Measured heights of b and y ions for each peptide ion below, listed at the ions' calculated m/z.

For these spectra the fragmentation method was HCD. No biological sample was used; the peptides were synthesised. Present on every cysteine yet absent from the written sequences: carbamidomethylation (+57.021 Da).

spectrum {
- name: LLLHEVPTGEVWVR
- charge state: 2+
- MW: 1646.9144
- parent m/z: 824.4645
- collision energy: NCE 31
|Peak|peak_mz|RelativeIntensity|Ion|
|:---|:---|:---|:---|
|1|175.1190|60|y1|
|2|227.1754|100|b2|
|3|460.2667|20|y3|
|4|477.3184|110|b4|
|5|559.3351|40|y4|
|6|606.3610|260|b5|
|7|654.8384|280|y11^2|
|8|705.4294|190|b6|
|9|711.3804|80|y12^2|
|10|745.3992|20|y6|
|11|767.9225|10|y13^2|
|12|846.4468|30|y7|
|13|943.4996|1000|y8|
|14|1042.5680|380|y9|
|15|1089.5939|10|b10|
|16|1171.6106|380|y10|
|17|1188.6624|10|b11|
|18|1308.6696|130|y11|
|19|1421.7535|30|y12|
}

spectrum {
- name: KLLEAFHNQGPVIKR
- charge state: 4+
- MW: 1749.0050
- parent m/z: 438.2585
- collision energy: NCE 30
|Peak|peak_mz|RelativeIntensity|Ion|
|:---|:---|:---|:---|
|1|175.1190|310|y1|
|2|208.6526|80|y3^2|
|3|242.1863|70|b2|
|4|303.2139|450|y2|
|5|306.7132|210|y5^2|
|6|335.2239|160|y6^2|
|7|350.2052|280|y9^3|
|8|355.2704|30|b3|
|9|361.1978|30|b9^3|
|10|380.2050|30|b10^3|
|11|399.2280|50|y10^3|
|12|416.2980|860|y3|
|13|420.2423|70|b7^2|
|14|422.9070|160|y11^3|
|15|456.2747|350|y8^2|
|16|465.9212|100|y12^3|
|17|477.2638|150|b8^2|
|18|484.3130|40|b4|
|19|503.6159|580|y13^3|
|20|515.3664|360|y4|
|21|524.8041|550|y9^2|
|22|541.3106|360|y14^3|
|23|555.3501|80|b5|
|24|569.8038|620|b10^2|
|25|598.3384|240|y10^2|
|26|612.4191|250|y5|
|27|618.3302|60|b11^2|
|28|633.8569|700|y11^2|
|29|667.8644|70|b12^2|
|30|669.4406|260|y6|
|31|698.3782|1000|y12^2|
|32|702.4185|70|b6|
|33|754.9202|370|y13^2|
|34|797.4992|80|y7|
|35|839.4774|20|b7|
|36|911.5421|110|y8|
|37|1048.6011|20|y9|
}

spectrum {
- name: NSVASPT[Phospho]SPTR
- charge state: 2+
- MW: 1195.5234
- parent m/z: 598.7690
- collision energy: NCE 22
|Peak|peak_mz|RelativeIntensity|Ion|
|:---|:---|:---|:---|
|1|175.1190|30|y1|
|2|202.0822|230|b2|
|3|301.1506|520|b3|
|4|372.1878|280|b4|
|5|459.2198|180|b5|
|6|498.2315|80|y9^2|
|7|541.7476|40|y10^2|
|8|738.3182|680|y6|
|9|825.3502|600|y7|
|10|896.3873|1000|y8|
|11|995.4557|200|y9|
}